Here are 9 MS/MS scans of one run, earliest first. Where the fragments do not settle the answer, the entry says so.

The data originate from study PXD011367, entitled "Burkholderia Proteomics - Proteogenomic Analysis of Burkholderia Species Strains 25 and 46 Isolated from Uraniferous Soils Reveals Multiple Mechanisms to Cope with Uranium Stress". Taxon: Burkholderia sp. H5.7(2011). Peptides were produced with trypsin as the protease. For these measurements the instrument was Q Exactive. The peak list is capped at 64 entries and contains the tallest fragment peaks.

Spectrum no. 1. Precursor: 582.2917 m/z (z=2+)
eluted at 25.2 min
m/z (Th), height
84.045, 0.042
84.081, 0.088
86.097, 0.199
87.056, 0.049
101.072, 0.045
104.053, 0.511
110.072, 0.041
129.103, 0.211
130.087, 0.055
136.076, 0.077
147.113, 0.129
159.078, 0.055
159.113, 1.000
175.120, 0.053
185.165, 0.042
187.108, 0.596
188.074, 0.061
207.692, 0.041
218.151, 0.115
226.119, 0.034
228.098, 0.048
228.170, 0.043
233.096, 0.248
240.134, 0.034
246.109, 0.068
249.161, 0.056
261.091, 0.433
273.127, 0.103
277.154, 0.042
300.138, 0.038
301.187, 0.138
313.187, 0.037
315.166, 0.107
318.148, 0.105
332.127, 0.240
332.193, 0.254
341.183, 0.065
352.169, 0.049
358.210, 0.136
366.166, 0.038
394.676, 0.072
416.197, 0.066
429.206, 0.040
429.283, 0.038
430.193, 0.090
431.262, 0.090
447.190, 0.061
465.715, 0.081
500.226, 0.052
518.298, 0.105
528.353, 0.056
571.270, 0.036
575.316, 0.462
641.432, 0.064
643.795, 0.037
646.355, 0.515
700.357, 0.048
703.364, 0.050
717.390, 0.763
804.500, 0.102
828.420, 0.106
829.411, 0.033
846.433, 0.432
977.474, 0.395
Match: SVMEAAGSVNAK
Chance of being right: 99%
Monoisotopic mass: 1162.5652 Da | Precursor mass error: +3.1 ppm | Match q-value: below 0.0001 | Order taken from the database: S1-V2
Annotated peaks: [(159.113, "a2"), (717.390, "y8"), (187.108, "b2"), (646.355, "y7"), (104.053, "immonium M"), (575.316, "y6"), (261.091, "internal-ME"), (846.433, "y9"), (977.474, "y10"), (332.193, "y3"), (233.096, "internal-ME-CO"), (332.127, "internal-MEA"), (129.103, "y1-H2O"), (147.113, "y1"), (218.151, "y2"), (315.166, "y3-NH3"), (828.420, "y9-H2O"), (318.148, "b3"), (518.298, "y5"), (431.262, "y4"), (84.081, "immonium K-NH3"), (447.190, "b4"), (130.087, "y1-NH3"), (87.056, "immonium N"), (700.357, "y8-NH3"), (84.045, "immonium E-H2O"), (300.138, "b3-H2O"), (829.411, "y9-NH3")]

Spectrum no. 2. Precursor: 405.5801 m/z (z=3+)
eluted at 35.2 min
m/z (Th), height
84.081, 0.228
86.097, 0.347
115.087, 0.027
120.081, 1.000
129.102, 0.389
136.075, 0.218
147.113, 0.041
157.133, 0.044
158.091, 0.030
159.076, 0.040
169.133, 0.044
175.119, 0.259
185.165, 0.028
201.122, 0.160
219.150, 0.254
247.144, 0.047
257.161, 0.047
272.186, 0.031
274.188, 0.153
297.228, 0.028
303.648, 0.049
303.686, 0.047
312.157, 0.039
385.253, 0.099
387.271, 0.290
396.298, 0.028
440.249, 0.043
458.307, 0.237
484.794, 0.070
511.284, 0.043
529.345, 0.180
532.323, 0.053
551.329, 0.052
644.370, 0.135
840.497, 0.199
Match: FVKPVDAALVR
Chance of being right: 99%
Monoisotopic mass: 1213.7183 Da | Precursor mass error: +0.1 ppm | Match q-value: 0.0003 | Order taken from the database: F1-V2, P4-V5
Annotated peaks: [(120.081, "immonium F"), (86.097, "immonium L/I"), (387.271, "y3"), (175.119, "y1"), (219.150, "a2"), (458.307, "y4"), (84.081, "immonium K-NH3"), (840.497, "y8"), (529.345, "y5"), (274.188, "y2"), (644.370, "y6"), (484.794, "y9²⁺"), (247.144, "b2"), (257.161, "y2-NH3"), (440.249, "internal-KPVD"), (312.157, "internal-PVD"), (158.091, "y1-NH3")]

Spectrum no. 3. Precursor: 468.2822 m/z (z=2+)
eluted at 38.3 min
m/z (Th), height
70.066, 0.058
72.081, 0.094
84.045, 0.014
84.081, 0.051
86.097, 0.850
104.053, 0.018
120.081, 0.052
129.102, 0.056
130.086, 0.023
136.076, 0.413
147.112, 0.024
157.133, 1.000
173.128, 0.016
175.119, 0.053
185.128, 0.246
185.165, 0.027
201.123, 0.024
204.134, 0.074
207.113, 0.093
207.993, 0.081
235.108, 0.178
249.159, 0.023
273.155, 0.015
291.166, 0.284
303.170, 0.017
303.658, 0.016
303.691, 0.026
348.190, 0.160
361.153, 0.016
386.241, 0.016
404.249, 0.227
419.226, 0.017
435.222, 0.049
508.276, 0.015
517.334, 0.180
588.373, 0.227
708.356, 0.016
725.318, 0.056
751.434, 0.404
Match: AIYAILSGK
Chance of being right: 99%
Monoisotopic mass: 934.5488 Da | Precursor mass error: +1.2 ppm | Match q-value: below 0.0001 | Order taken from the database: A1-I2
Annotated peaks: [(157.133, "a2"), (86.097, "immonium L/I"), (136.076, "immonium Y"), (751.434, "y7"), (291.166, "y3"), (185.128, "b2"), (404.249, "y4"), (588.373, "y6"), (517.334, "y5"), (235.108, "internal-YA"), (348.190, "b3"), (207.113, "internal-YA-CO"), (204.134, "y2"), (129.102, "y1-H2O"), (84.081, "immonium K-NH3"), (201.123, "internal-LS"), (147.112, "y1"), (130.086, "y1-NH3"), (419.226, "b4"), (386.241, "y4-H2O"), (173.128, "internal-LS-CO"), (273.155, "y3-H2O")]

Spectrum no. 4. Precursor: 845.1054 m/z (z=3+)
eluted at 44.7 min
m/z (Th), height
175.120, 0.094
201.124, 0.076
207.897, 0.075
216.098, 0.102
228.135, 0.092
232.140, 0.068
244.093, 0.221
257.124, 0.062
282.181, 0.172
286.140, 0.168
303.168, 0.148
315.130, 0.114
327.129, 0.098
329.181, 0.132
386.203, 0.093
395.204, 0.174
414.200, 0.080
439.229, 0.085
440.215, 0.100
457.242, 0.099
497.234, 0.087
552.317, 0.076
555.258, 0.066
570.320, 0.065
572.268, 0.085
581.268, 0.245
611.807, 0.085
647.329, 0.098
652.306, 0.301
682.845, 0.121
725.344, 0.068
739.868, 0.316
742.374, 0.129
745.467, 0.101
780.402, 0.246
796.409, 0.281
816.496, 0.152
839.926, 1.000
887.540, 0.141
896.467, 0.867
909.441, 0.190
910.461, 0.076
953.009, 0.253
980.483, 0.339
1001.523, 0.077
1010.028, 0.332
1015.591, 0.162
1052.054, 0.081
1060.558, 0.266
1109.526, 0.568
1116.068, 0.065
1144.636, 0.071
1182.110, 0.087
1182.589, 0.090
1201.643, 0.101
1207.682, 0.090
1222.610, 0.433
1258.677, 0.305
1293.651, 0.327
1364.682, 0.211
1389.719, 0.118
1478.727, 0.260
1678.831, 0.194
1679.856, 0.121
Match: VADQTNLLSLNAAIEAEKAGEYGR
Chance of being right: 99%
Monoisotopic mass: 2532.2820 Da | Precursor mass error: +4.9 ppm | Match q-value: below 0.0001 | Order taken from the database: V1-D3, G20-E21
Annotated peaks: [(839.926, "y16²⁺"), (896.467, "y17²⁺"), (1109.526, "y10"), (1222.610, "y11"), (980.483, "y9"), (1010.028, "y19²⁺"), (1293.651, "y12"), (739.868, "y14²⁺"), (652.306, "y6"), (796.409, "y15²⁺"), (1060.558, "y20²⁺"), (1478.727, "y14"), (953.009, "y18²⁺"), (780.402, "y7"), (581.268, "y5"), (244.093, "internal-DQ"), (1364.682, "y13"), (1678.831, "y16"), (909.441, "y8"), (395.204, "y3"), (286.140, "b3"), (329.181, "internal-TNL"), (742.374, "b7"), (682.845, "y13²⁺"), (315.130, "internal-ADQ"), (216.098, "internal-TN"), (457.242, "internal-QTNL"), (647.329, "y12²⁺"), (175.120, "y1"), (386.203, "a4"), (228.135, "internal-NL"), (497.234, "b5-H2O"), (611.807, "y11²⁺"), (414.200, "b4"), (1001.523, "y19-NH3²⁺"), (201.124, "internal-LS"), (232.140, "y2"), (725.344, "b7-NH3"), (1116.068, "y21-NH3²⁺"), (257.124, "internal-NAA")]

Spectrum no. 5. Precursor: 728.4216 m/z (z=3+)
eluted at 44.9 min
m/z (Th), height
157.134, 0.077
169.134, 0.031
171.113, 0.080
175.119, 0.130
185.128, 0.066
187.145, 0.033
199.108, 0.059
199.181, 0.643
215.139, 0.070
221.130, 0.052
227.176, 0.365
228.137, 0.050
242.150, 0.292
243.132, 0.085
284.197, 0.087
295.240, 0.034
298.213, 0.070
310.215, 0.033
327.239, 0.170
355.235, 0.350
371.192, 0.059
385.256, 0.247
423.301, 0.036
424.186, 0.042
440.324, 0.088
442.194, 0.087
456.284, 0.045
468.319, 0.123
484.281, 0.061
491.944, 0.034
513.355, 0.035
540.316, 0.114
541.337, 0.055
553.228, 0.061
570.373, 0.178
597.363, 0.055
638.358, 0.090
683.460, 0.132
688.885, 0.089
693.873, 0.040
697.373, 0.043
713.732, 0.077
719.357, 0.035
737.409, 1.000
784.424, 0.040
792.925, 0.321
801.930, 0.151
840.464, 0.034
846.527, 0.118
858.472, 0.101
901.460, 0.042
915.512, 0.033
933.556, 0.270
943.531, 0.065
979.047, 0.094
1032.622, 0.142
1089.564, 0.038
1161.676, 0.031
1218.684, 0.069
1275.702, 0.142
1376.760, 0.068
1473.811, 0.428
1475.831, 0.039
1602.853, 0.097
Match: IIAGLIEPTGGEVSYLGKPLR
Chance of being right: 99%
Monoisotopic mass: 2182.2362 Da | Precursor mass error: +3.1 ppm | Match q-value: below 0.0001 | Order taken from the database: P19-L20
Annotated peaks: [(737.409, "y14²⁺"), (199.181, "a2"), (1473.811, "y14"), (227.176, "b2"), (355.235, "b4"), (792.925, "y15-H2O²⁺"), (242.150, "internal-IAG"), (933.556, "y8"), (385.256, "y3"), (570.373, "y5"), (327.239, "a4"), (801.930, "y15²⁺"), (1275.702, "y12"), (1032.622, "y9"), (683.460, "y6"), (175.119, "y1"), (468.319, "b5"), (846.527, "y7"), (858.472, "y16²⁺"), (1602.853, "y15"), (979.047, "y19²⁺"), (638.358, "y12²⁺"), (688.885, "y13²⁺"), (440.324, "a5"), (442.194, "internal-PTGGE"), (284.197, "internal-GLI"), (171.113, "internal-GL"), (157.134, "internal-IA-CO"), (298.213, "b3"), (1218.684, "y11"), (1376.760, "y13"), (185.128, "internal-IA"), (943.531, "y18²⁺"), (199.108, "internal-PT"), (513.355, "y4"), (1161.676, "y10")]

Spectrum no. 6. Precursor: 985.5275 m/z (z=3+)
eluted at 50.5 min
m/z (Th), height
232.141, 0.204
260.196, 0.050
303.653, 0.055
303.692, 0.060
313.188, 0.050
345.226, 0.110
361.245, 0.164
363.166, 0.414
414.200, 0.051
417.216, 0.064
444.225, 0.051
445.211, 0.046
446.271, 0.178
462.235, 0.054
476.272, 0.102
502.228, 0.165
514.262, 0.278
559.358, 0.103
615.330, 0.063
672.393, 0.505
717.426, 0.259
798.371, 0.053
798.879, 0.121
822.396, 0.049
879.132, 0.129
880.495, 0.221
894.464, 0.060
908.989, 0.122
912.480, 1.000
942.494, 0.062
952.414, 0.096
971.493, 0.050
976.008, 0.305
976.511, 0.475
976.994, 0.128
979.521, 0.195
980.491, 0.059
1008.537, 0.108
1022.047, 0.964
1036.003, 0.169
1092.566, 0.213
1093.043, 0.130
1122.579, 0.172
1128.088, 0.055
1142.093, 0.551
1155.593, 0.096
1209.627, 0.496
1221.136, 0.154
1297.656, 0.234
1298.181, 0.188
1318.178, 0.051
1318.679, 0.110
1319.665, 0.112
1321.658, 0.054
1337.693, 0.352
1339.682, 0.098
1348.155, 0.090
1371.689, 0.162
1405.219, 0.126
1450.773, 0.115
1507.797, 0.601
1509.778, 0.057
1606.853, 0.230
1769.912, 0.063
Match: ERLDGLLDPEGRYEIGQEIVPVDTLK
Chance of being right: 90%
Monoisotopic mass: 2953.5397 Da | Precursor mass error: +7.1 ppm | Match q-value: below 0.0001 | Order taken from the database: E1-D4, G5-D8, P9-E10, R12-E14, I15-Q17, P21-V22, L25-K26
Annotated peaks: [(912.480, "b8"), (1022.047, "y18²⁺"), (1142.093, "b20²⁺"), (672.393, "y6"), (514.262, "b4"), (1297.656, "b23²⁺"), (880.495, "y15²⁺"), (1092.566, "b19²⁺"), (979.521, "prec-H2O³⁺"), (1036.003, "b18²⁺"), (361.245, "y3"), (1221.136, "y22²⁺"), (908.989, "y16²⁺"), (476.272, "y4"), (1339.682, "b24-NH3²⁺"), (1348.155, "b24²⁺"), (894.464, "b8-H2O"), (260.196, "y2"), (971.493, "b17²⁺"), (822.396, "b14²⁺")]
Looks chimeric with: QAYVGLDSDRFGTLTLGR, charge 2, m/z 985.02; its peaks: y2 232.141, y3 345.226, b3 363.166, y4 446.271, b4 462.235, y5 559.358, y7 717.426, y13 1450.773, y15 1606.853, y16 1769.912

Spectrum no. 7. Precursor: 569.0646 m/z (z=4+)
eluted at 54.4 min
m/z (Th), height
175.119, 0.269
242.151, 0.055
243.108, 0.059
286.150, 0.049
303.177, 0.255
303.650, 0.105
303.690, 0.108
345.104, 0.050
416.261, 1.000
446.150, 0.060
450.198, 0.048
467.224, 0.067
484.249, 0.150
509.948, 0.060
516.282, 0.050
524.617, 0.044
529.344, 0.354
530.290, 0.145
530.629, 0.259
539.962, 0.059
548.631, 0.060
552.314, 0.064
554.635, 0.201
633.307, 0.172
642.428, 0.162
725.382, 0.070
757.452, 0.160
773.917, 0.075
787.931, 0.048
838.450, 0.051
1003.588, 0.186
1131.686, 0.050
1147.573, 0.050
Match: LGANKLTDDDVKFVDLLLQR
Chance of being right: 90%
Monoisotopic mass: 2272.2427 Da | Precursor mass error: -5.9 ppm | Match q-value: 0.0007 | Order taken from the database: L1-A3, N4-V11, F13-V14
Annotated peaks: [(416.261, "y3"), (529.344, "y4"), (175.119, "y1"), (303.177, "y2"), (1003.588, "y8"), (642.428, "y5"), (757.452, "y6"), (243.108, "internal-GAN"), (242.151, "b3"), (1131.686, "y9"), (286.150, "y2-NH3")]

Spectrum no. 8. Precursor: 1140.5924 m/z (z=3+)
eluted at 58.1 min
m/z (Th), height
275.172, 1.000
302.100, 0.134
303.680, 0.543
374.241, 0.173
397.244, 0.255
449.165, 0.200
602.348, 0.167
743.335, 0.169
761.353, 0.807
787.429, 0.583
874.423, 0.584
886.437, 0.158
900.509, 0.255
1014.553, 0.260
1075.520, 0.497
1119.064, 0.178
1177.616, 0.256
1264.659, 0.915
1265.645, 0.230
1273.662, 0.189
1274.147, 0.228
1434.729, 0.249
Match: ALQDDAFIPVISPIGFGEDGLSYNINADLVAGK
Chance of being right: 90%
Monoisotopic mass: 3418.7297 Da | Precursor mass error: +7.5 ppm | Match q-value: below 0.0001 | Order taken from the database: A1-F7, P9-I11, S12-L21, N26-A27, D28-L29, A31-K33
Annotated peaks: [(275.172, "y3"), (1264.659, "y12"), (761.353, "b7"), (874.423, "b8"), (787.429, "y8"), (1014.553, "y10"), (1177.616, "y11"), (900.509, "y9"), (397.244, "internal-PVIS"), (449.165, "internal-DDAF"), (1273.662, "y25²⁺"), (1119.064, "y22²⁺"), (374.241, "y4"), (743.335, "b7-H2O"), (602.348, "y6"), (302.100, "internal-DDA")]

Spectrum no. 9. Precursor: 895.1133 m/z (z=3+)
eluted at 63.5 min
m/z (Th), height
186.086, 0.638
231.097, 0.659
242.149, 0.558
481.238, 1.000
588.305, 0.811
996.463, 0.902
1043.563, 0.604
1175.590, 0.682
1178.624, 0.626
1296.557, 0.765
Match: TENPLHIIQEVIDNASDEALGGYGK
Chance of being right: 60%
Annotated peaks: [(481.238, "y5"), (996.463, "y10"), (588.305, "b10²⁺"), (1296.557, "y13"), (1175.590, "b10"), (231.097, "b2"), (186.086, "internal-NA"), (242.149, "internal-IQ")]